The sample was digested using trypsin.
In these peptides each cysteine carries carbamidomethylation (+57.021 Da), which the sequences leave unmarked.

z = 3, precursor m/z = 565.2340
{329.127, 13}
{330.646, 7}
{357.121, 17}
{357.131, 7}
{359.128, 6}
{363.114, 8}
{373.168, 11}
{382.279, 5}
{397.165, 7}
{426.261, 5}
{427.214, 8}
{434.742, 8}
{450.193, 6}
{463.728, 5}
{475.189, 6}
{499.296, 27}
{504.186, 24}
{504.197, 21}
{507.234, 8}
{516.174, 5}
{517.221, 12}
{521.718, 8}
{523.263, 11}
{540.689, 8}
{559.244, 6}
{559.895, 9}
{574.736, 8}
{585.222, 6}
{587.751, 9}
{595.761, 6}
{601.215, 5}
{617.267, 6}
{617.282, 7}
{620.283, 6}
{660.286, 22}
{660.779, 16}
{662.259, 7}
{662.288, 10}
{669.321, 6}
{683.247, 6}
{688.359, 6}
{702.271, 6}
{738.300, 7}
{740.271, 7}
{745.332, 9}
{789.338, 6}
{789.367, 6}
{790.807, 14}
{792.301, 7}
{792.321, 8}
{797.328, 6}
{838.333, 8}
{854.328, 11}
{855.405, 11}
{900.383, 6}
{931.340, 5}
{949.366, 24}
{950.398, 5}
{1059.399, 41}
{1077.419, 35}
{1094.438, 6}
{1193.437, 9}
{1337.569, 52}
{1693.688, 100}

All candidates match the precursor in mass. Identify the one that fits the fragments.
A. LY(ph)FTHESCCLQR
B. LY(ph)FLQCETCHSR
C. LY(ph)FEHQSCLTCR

B, i.e. LY(ph)FLQCETCHSR. b and y ions matched to peaks: 5 for A, 14 for B and 5 for C.

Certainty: firm, 99%
Peak identities: 329.127 = a2; 330.646 = y5 2+; 357.121 = b2; 475.189 = y7 2+; 504.186 = b3; 559.244 = y4; 595.761 = y9 2+; 617.267 = b4; 660.286 = y5; 660.779 = y10-NH3 2+; 745.332 = b5; 789.338 = y6; 790.807 = y11 2+; 931.340 = y7-H2O; 949.366 = y7; 1059.399 = y8-H2O; 1077.419 = y8; 1337.569 = y10; 1693.688 = p